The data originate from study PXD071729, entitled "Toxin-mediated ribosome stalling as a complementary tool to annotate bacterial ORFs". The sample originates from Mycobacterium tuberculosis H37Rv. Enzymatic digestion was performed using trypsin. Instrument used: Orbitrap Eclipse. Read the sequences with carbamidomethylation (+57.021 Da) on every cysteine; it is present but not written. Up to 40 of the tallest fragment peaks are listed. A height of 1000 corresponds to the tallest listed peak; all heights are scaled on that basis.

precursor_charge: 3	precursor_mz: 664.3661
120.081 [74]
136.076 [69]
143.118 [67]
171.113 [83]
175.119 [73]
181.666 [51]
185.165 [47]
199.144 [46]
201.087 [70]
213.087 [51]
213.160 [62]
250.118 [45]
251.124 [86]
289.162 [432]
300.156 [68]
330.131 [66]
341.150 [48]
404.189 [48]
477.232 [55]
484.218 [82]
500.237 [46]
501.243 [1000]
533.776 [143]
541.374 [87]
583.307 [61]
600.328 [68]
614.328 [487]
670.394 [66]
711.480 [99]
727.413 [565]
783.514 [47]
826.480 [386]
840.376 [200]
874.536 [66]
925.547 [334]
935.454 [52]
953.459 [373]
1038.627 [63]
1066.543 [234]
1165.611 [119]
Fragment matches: 175.119: y1+ +R; 289.162: y3+ +GG; 404.189: y4+ +D; 501.243: y5+ +P; 251.124: y5++; 614.328: y6+ +L; 727.413: y7+ +L; 826.480: y8+ +V; 925.547: y9+ +V; 1038.627: y10+ +I; 171.113: b2+ +VA; 300.156: b3+ +E; 500.237: b5+ +EA; 840.376: b9+; 953.459: b10+ +L; 1066.543: b11+ +I; 1165.611: b12+ +V; 484.218: y5-NH3+; 935.454: b10-H2O+; 143.118: a2+; 185.165: int(IV-CO); 199.144: int(VV); 201.087: int(AE); 213.087: int(PD); 213.160: int(IV); 330.131: int(AEE)
Proposed peptides:
  VAEEAGPDALIVVLLPDGGR	99%
Mods: none | Molecular formula: C88H147N23O29 | Error: +1.5 ppm | Intensity explained: 84% | Source protein: Probable cystathionine beta-synthase Rv1077 (cbs, P9WP51) | Location: 280-299 | Protein's organism: Mycobacterium tuberculosis | Stretches of unproven order: V1-A2, E4-A5, G6-A9